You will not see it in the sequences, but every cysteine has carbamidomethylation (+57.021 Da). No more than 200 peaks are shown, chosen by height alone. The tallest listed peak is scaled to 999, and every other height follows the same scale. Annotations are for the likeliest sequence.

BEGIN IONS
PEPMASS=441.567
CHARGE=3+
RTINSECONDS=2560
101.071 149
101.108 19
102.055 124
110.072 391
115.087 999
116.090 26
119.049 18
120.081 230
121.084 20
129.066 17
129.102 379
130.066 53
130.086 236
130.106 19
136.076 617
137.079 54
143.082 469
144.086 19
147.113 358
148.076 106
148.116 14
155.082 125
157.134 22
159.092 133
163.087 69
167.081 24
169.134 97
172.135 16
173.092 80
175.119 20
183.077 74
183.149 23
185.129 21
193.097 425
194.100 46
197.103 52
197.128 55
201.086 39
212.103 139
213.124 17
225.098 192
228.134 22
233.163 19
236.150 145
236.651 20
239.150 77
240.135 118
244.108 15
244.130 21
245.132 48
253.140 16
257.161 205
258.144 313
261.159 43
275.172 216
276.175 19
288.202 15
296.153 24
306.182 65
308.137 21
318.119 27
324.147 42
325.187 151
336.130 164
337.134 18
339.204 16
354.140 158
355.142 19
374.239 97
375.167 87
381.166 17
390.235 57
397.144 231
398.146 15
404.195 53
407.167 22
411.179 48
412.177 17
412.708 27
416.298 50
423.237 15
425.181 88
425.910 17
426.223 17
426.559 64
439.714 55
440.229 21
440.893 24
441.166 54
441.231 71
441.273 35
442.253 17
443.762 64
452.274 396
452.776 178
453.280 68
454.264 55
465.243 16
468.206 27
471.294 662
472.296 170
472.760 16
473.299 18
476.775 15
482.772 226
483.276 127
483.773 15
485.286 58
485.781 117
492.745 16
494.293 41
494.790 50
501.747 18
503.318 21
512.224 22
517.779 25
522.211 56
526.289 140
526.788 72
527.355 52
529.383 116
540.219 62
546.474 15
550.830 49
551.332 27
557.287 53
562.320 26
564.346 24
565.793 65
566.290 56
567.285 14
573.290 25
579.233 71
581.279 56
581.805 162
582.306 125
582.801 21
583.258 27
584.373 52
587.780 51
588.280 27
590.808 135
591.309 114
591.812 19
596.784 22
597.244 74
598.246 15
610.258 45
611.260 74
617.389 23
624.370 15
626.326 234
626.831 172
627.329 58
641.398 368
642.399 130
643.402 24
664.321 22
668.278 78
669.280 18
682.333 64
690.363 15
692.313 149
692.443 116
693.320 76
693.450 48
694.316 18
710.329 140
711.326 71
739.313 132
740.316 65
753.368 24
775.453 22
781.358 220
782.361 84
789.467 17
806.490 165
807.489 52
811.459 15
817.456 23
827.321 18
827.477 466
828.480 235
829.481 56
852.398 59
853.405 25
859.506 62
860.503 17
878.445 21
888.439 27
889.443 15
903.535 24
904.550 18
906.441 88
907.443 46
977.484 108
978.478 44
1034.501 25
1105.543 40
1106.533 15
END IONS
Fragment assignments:
147.113  y1
275.172  y2
374.239  y3
471.294  y4
236.150  y4²⁺
584.373  y5
641.398  y6
827.477  y7
482.772  y8²⁺
526.289  y9²⁺
590.808  y10²⁺
626.326  y11²⁺
143.082  b2
739.313  b7
852.398  b8
129.102  y1-H2O
130.086  y1-NH3
257.161  y2-H2O
258.144  y2-NH3
453.280  y4-H2O
454.264  y4-NH3
624.370  y6-NH3
517.779  y9-NH3²⁺
581.805  y10-H2O²⁺
115.087  a2
244.130  a3
711.326  a7
169.134  PV-CO internal
173.092  AE-CO internal
183.077  AE-H2O internal
197.103  SH-CO internal
197.128  PV internal
201.086  AE internal
225.098  SH internal
228.134  VQ internal
244.108  WG internal
296.153  HW-CO internal
324.147  HW internal
325.187  PVQ internal
336.130  ESH-H2O internal
354.140  ESH internal
381.166  HWG internal
411.179  SHW internal
425.181  AESH internal
540.219  ESHW internal
101.071  immonium Q
101.108  immonium K
102.055  immonium E
110.072  immonium H
159.092  immonium W
116.090  a2 M+1
130.106  y1-H2O M+1
144.086  b2 M+1
148.116  y1 M+1
236.651  y4²⁺ M+1
276.175  y2 M+1
337.134  ESH-H2O internal M+1
355.142  ESH internal M+1
472.296  y4 M+1
473.299  y4 M+2
483.276  y8²⁺ M+1
483.773  y8²⁺ M+2
526.788  y9²⁺ M+1
582.306  y10-H2O²⁺ M+1
591.309  y10²⁺ M+1
591.812  y10²⁺ M+2
626.831  y11²⁺ M+1
627.329  y11²⁺ M+2
642.399  y6 M+1
643.402  y6 M+2
740.316  b7 M+1
828.480  y7 M+1
829.481  y7 M+2
853.405  b8 M+1
ID: AAESHWGLPVQK
Confidence: confident
PTMs: none | Calculated monoisotopic mass: 1321.6779 Da | Bonds covered: 11 of 11 | Protein match: Protein SLX4IP (SLX4IP, Q5VYV7) | Position in protein: 228-239 | Observed mass: 1321.679 Da

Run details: Species sampled: Homo sapiens. The sample: strain: U2OS; treatment: hydroxyurea; time: 2 h; extract: His10-SUMO-2 conjugate purification (denaturing). The protease here was trypsin. Ions fragmented via HCD.